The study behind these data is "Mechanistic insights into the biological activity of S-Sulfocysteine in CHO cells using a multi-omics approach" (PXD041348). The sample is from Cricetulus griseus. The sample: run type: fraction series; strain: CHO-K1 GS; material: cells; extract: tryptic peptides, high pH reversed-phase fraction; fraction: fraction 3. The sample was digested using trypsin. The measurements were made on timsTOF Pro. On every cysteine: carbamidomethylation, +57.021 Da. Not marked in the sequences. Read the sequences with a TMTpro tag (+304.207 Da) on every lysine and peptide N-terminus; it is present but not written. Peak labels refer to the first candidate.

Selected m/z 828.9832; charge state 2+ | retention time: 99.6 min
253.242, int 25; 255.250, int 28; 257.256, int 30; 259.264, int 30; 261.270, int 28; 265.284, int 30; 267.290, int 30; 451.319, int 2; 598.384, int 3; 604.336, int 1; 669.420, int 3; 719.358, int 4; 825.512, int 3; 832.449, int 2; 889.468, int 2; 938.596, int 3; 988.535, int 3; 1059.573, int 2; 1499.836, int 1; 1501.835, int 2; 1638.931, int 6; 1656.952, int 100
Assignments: 451.319 y1 | 598.384 y2 | 669.420 y3 | 825.512 y5 | 938.596 y6 | 604.336 b3 | 719.358 b4 | 832.449 b5 | 889.468 b6 | 988.535 b7 | 1059.573 b8 | 1656.952 precursor
Plausible peptides: {"NGQDLGVAFK": "fairly confident, 90%"}
Modifications: only the fixed ones; Molecular formula: C62[13C]14H123N15[15N]4O21; Matched intensity: 38%